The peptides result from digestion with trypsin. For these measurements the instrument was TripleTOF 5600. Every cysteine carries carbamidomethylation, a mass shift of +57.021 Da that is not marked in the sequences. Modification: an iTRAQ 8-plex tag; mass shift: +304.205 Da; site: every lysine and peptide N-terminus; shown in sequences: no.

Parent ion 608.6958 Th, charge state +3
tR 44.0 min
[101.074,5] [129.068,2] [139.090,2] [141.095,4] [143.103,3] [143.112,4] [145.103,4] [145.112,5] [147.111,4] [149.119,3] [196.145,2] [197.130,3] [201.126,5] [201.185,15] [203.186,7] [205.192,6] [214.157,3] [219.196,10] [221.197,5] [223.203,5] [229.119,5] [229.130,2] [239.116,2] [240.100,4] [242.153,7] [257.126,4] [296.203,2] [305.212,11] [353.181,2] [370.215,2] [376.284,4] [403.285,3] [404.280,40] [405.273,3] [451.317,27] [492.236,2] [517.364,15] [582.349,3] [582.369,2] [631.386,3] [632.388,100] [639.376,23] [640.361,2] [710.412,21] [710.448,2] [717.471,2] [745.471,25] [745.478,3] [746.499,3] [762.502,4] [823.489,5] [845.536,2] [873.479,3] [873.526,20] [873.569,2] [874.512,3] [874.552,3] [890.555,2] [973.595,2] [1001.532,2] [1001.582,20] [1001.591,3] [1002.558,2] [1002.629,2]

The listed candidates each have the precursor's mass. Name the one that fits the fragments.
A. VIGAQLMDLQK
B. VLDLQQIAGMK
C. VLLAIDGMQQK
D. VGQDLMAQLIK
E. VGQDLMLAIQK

VLDLQQIAGMK, option B.

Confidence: 99%
Assigned peaks: 229.119 (internal-LD), 305.212 (whole tag), 376.284 (a1), 404.280 (b1), 451.317 (y1), 517.364 (b2), 582.349 (y2), 632.388 (b3), 639.376 (y3), 710.412 (y4), 745.478 (b4), 823.489 (y5), 845.536 (a5), 873.526 (b5), 973.595 (a6), 1001.591 (b6)